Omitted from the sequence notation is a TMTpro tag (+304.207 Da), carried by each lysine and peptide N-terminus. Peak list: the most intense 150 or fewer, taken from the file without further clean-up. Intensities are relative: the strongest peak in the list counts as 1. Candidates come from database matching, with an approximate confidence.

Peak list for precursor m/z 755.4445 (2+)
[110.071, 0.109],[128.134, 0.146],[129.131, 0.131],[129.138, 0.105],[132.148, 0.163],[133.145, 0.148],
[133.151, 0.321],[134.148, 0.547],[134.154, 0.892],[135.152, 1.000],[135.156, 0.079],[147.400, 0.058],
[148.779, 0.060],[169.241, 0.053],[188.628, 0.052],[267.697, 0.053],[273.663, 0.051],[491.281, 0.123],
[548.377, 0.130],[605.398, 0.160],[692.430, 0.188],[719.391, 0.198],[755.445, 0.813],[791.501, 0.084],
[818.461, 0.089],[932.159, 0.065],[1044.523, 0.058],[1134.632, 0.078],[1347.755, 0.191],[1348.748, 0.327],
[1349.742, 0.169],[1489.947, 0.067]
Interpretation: not identified

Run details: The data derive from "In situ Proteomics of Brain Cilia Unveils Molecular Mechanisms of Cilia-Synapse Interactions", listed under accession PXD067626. Sampled organism(s): Mus musculus. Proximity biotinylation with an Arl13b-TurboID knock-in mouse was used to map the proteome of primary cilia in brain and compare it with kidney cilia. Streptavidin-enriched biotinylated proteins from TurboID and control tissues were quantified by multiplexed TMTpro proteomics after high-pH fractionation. Conditions of this sample: extract: streptavidin-enriched biotinylated proteins; fraction: fraction 4. The protease used was trypsin. The experiment used HCD for fragmentation.